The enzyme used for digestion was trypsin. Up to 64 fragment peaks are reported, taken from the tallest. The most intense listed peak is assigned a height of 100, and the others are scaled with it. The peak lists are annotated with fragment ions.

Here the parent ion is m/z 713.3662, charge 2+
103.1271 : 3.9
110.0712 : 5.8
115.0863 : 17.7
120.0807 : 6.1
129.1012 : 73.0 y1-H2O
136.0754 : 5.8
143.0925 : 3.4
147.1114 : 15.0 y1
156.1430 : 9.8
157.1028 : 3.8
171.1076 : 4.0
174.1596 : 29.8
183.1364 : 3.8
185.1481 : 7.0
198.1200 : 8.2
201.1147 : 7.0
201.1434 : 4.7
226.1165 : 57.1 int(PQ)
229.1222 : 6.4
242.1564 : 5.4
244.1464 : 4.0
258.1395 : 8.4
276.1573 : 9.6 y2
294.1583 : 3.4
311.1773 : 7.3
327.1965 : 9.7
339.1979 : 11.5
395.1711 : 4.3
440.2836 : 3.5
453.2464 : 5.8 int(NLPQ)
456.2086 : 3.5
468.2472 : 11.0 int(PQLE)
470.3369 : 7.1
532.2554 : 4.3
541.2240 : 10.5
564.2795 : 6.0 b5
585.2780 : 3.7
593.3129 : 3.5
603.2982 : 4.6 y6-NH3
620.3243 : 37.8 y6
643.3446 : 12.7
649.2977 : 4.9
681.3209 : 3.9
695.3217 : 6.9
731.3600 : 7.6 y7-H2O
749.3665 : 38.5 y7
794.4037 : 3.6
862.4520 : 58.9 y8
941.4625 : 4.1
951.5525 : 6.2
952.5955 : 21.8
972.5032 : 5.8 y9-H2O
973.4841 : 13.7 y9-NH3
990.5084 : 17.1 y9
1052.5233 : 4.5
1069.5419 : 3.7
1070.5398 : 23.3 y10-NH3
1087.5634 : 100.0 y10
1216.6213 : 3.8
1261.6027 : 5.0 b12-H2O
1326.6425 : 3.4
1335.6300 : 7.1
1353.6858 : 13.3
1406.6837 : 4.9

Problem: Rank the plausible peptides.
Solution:
1) (-17.03)-QNLPQLEGSSIEK (0.99)

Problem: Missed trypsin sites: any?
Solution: It has none.

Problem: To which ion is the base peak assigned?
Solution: Peak at m/z 1087.5634, assigned y10: the last 10 residues (PQLEGSSIEK), charge 1+.

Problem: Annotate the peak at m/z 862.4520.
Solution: The identity of the m/z 862.4520 peak is y8: the last 8 residues (LEGSSIEK), charge 1+.

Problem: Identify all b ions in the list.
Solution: b5.